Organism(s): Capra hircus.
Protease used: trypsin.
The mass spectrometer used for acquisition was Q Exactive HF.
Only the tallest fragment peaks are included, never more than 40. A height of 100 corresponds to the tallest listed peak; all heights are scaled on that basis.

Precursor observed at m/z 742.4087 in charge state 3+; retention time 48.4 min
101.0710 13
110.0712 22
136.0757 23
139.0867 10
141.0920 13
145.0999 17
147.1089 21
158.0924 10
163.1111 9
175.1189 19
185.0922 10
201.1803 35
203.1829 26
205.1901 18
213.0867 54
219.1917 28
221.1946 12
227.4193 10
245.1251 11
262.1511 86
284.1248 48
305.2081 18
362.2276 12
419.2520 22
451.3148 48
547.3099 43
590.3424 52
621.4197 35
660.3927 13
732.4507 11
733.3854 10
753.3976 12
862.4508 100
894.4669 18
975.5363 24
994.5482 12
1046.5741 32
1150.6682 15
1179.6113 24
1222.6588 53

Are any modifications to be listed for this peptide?
Yes, the following: an iTRAQ 8-plex tag on the N-terminus and an iTRAQ 8-plex tag on K15.

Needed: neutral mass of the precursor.
With 1.00728 as the proton mass, (m/z − 1.00728) × 3 = 2224.204 Da.

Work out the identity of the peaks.
862.45,b5+
451.31,y1+
547.31,b2+
621.42,y3+
1046.57,b7+
975.54,b6+
419.25,b1+
305.21,whole tag
101.07,imm Q
660.39,b3+
732.45,y4-NH3+

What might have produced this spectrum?
[+304.2054]-NQISDIAPDAFQGLK[+304.2054] 0.90

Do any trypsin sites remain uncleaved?
No, none.

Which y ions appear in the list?
y1 and y3.